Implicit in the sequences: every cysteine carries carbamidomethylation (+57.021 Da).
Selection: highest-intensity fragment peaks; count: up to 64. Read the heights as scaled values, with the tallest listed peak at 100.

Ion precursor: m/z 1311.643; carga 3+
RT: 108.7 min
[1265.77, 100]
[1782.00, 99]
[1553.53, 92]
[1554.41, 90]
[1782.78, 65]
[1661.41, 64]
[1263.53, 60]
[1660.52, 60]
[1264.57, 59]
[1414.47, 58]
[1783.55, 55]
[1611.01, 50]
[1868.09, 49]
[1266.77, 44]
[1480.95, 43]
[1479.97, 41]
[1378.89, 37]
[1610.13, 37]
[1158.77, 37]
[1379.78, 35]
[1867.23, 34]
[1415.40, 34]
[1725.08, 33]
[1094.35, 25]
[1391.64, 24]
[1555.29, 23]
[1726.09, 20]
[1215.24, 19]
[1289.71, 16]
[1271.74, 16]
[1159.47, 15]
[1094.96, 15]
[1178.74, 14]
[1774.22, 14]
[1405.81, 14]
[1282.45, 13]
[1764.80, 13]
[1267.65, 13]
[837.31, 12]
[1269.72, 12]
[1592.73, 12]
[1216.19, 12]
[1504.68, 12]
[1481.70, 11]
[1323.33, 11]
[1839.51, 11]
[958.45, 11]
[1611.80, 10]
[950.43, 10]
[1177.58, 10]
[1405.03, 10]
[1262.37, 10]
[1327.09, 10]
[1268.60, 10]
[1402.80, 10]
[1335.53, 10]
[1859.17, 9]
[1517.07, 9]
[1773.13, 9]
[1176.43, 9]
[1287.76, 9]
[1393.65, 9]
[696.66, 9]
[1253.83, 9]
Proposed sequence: AQGINETLFMALITLESQENHSIQPSELSCALGSSR as its M+1 isotope [likely]; AQGINETLFMALITLESQEDHSIQPSELSCALGSSR [unlikely]
The fragments do not clearly separate these candidates.
Measured neutral mass: 3931.907 Da (M+1 peak)
Explained peaks, taking the likeliest candidate:
[1265.77, 100] y23^2
[1782.00, 99] y32^2
[1553.53, 92] y28^2
[1554.41, 90] unassigned
[1782.78, 65] unassigned
[1661.41, 64] unassigned
[1263.53, 60] y12
[1660.52, 60] y30^2
[1264.57, 59] y12 isotope
[1414.47, 58] y26^2
[1783.55, 55] unassigned
[1611.01, 50] unassigned
[1868.09, 49] unassigned
[1266.77, 44] unassigned
[1480.95, 43] unassigned
[1479.97, 41] y27^2
[1378.89, 37] y25^2
[1610.13, 37] y29^2
[1158.77, 37] y21^2
[1379.78, 35] unassigned
[1867.23, 34] y34^2
[1415.40, 34] unassigned
[1725.08, 33] y31^2
[1094.35, 25] y20^2
[1391.64, 24] y13
[1555.29, 23] unassigned
[1726.09, 20] unassigned
[1215.24, 19] y22^2
[1289.71, 16] b12
[1271.74, 16] unassigned
[1159.47, 15] b11-17
[1094.96, 15] unassigned
[1178.74, 14] unassigned
[1774.22, 14] unassigned
[1405.81, 14] unassigned
[1282.45, 13] unassigned
[1764.80, 13] unassigned
[1267.65, 13] unassigned
[837.31, 12] y8
[1269.72, 12] unassigned
[1592.73, 12] unassigned
[1216.19, 12] unassigned
[1504.68, 12] y14
[1481.70, 11] unassigned
[1323.33, 11] unassigned
[1839.51, 11] unassigned
[958.45, 11] unassigned
[1611.80, 10] unassigned
[950.43, 10] y9
[1177.58, 10] unassigned
[1405.03, 10] unassigned
[1262.37, 10] b23-18^2
[1327.09, 10] unassigned
[1268.60, 10] unassigned
[1402.80, 10] b13
[1335.53, 10] b24^2
[1859.17, 9] unassigned
[1517.07, 9] unassigned
[1773.13, 9] unassigned
[1176.43, 9] b11
[1287.76, 9] y35^3
[1393.65, 9] unassigned
[696.66, 9] unassigned
[1253.83, 9] unassigned

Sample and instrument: Digestion enzyme: trypsin. Instrument = LTQ Orbitrap Elite; fragmentation = CID. Fragment tolerance: 0.5 m/z.